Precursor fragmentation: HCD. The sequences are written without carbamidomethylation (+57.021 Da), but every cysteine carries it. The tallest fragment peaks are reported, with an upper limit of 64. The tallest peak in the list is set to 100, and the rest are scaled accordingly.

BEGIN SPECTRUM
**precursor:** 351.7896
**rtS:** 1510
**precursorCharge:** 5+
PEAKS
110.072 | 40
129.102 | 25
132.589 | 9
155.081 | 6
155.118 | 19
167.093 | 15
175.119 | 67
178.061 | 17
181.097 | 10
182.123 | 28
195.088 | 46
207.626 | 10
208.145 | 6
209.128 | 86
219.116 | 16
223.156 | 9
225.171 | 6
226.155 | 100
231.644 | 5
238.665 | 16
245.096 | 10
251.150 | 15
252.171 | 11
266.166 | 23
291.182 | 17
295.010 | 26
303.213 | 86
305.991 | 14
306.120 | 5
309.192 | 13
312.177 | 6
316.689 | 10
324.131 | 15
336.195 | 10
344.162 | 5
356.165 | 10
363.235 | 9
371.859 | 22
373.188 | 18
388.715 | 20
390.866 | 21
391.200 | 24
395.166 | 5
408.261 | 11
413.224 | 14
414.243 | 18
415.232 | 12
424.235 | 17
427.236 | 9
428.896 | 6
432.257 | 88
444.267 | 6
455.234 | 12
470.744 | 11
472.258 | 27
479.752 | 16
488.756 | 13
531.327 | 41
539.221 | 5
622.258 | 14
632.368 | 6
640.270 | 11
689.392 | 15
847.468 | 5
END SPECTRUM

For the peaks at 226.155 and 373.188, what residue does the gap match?
gap=147.033; residue=methionine (M) with oxidation; residue mass=147.035

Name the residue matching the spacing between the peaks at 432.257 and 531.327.
Here the gap is 99.070, a match for valine (V) with its residue mass of 99.068.

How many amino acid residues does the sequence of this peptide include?
17 residues long.

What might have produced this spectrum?
KPM[+15.9949]VLGHEASGTVEKVG
Match confidence: confident
Alternative assignments: none close

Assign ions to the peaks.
[(110.072, "imm(H)"), (207.626, "y4-H2O²⁺"), (208.145, "b2-H2O"), (209.128, "b2-NH3"), (226.155, "b2"), (266.166, "y5²⁺"), (316.689, "y6²⁺"), (324.131, "int(GHE)"), (336.195, "y7-H2O²⁺"), (356.165, "b3-NH3"), (371.859, "y11³⁺"), (373.188, "b3"), (388.715, "y8²⁺"), (390.866, "y12³⁺"), (391.200, "y12³⁺+i"), (414.243, "y4-H2O"), (415.232, "y9-H2O²⁺"), (424.235, "y9²⁺"), (432.257, "y4"), (444.267, "a4"), (455.234, "b4-NH3"), (472.258, "b4"), (479.752, "y10-H2O²⁺"), (488.756, "y10²⁺"), (531.327, "y5"), (632.368, "y6"), (689.392, "y7"), (847.468, "y9")]

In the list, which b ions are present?
b2, b3 and b4.

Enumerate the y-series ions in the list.
y4, y5, y6, y7, y8, y9, y10, y11 and y12.